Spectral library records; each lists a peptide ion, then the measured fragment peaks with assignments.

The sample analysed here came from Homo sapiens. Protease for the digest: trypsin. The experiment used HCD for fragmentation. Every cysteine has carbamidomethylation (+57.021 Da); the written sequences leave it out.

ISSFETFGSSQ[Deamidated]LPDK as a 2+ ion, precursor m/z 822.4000
1) 110.072	12
2) 120.081	74 <imm. F>
3) 145.061	15 <int(GS)>
4) 147.113	14 <y1>
5) 173.129	21 <a2>
6) 185.128	19
7) 201.124	24 <b2>
8) 207.113	44 <int(SF-CO)>
9) 235.108	41 <int(SF)>
10) 270.145	43 <b3-H2O>
11) 272.159	35
12) 274.119	20
13) 277.119	11 <int(FE)>
14) 285.134	22
15) 359.192	100 <y3>
16) 451.180	9 <int(SSFE)>
17) 472.275	18 <y4>
18) 486.291	34
19) 699.383	9
20) 700.410	23
21) 775.378	8 <y7>
22) 804.372	9
23) 832.401	51 <y8>
24) 847.490	22
25) 957.440	9
26) 962.506	27
27) 979.481	42 <y9>
28) 980.465	20
29) 1080.526	41 <y10>
30) 1081.511	21
31) 1120.595	42
32) 1121.584	22
33) 1201.627	11
34) 1207.606	25
35) 1209.570	43 <y11>
36) 1210.551	20
37) 1264.632	34
38) 1351.645	11
39) 1409.684	10
40) 1444.660	16
Estimated probability: 0.99